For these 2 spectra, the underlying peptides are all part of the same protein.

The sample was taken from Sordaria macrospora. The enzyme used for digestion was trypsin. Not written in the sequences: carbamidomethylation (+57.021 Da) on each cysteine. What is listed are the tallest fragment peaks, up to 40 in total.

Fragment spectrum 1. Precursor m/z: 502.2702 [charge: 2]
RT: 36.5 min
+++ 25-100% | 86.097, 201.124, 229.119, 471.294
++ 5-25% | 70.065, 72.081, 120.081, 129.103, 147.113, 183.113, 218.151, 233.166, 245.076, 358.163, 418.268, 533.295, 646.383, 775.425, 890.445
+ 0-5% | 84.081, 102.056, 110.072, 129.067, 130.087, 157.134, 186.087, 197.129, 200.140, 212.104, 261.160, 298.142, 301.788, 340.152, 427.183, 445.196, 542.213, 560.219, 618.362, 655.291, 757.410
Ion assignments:
y(1): 147.113
y(2): 218.151
y(4): 418.268
y(5): 533.295
y(6): 646.383
y(7): 775.425
y(8): 890.445
b(2): 229.119
b(3): 358.163
y(1)-H2O: 129.103
y(1)-NH3: 130.087
y(2)-H2O: 200.140
y(7)-H2O: 757.410
b(3)-H2O: 340.152
b(6)-H2O: 655.291
a(2): 201.124
internal DE: 245.076
internal ELDS: 445.196
K-NH3 immonium: 84.081
L/I immonium: 86.097
E immonium: 102.056
Match: LDELDSIAK
Confidence: very high, 99%

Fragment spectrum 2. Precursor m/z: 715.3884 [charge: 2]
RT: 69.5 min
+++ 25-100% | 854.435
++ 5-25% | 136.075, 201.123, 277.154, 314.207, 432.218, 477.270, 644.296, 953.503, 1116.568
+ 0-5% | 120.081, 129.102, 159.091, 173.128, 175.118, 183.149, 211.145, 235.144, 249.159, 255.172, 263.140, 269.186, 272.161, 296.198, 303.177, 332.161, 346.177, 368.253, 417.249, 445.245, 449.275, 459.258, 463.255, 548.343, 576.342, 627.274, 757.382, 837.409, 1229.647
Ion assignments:
y(1): 175.118
y(3): 303.177
y(4): 432.218
y(6): 644.296
y(7): 757.382
y(8): 854.435
y(9): 953.503
y(10): 1116.568
y(11): 1229.647
b(2): 201.123
b(3): 314.207
b(4): 477.270
b(5): 576.342
y(6)-NH3: 627.274
y(8)-NH3: 837.409
b(3)-H2O: 296.198
b(4)-H2O: 459.258
a(2): 173.128
a(4): 449.275
a(5): 548.343
internal PL-CO: 183.149
internal PL: 211.145
internal YV-CO: 235.144
internal IY-CO: 249.159
internal YV: 263.140
internal IY: 277.154
Y immonium: 136.075
Match: SLIYVPLPDEAGR
Confidence: very high, 99%

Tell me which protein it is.
CDC48 protein (SMACR_00109, A0A8S8ZNS3).

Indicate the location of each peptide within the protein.
LDELDSIAK (597-605), SLIYVPLPDEAGR (662-674).

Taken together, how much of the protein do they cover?
22 of 824 residues; coverage 3%.